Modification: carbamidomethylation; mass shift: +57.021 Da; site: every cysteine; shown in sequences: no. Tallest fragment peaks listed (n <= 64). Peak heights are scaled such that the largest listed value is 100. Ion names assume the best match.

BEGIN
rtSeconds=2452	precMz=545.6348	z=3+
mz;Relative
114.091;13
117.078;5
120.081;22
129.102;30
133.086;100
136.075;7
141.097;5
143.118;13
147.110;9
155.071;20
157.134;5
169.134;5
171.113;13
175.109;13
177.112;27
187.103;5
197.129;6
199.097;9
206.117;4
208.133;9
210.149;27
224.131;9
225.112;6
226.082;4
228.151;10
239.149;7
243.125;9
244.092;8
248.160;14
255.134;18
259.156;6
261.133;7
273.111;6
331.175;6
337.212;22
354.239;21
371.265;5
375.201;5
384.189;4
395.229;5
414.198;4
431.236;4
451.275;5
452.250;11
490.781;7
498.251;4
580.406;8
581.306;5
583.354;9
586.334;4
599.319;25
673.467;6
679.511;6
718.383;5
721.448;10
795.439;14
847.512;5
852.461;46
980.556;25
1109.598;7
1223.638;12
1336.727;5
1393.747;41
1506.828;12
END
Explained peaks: 248.160: y2+; 395.229: y3+; 452.250: y4+; 599.319: y5+; 795.439: y7+; 852.461: y8+; 980.556: y9+; 490.781: y9++; 1109.598: y10+; 1223.638: y11+; 1336.727: y12+; 1393.747: y13+; 1506.828: y14+; 129.102: y1-H2O+; 581.306: y5-H2O+; 414.198: int. GLNE; 120.081: imm F
Suggested sequence: GALGLNEKGPVFGFTK
Probability correct: 99%
PTMs: none; Calculated mass: 1633.8828 Da; Precursor error: -0.1 ppm; Intensity explained: 36%; Source protein: Uncharacterized protein (LOC112273588, A9TJ15); Residues: 190-205; Measured neutral mass: 1633.883 Da; Order not shown by the fragments: G1-A2, P10-V11, T15-K16

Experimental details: Digestion was done with trypsin. Acquisition instrument: Q Exactive.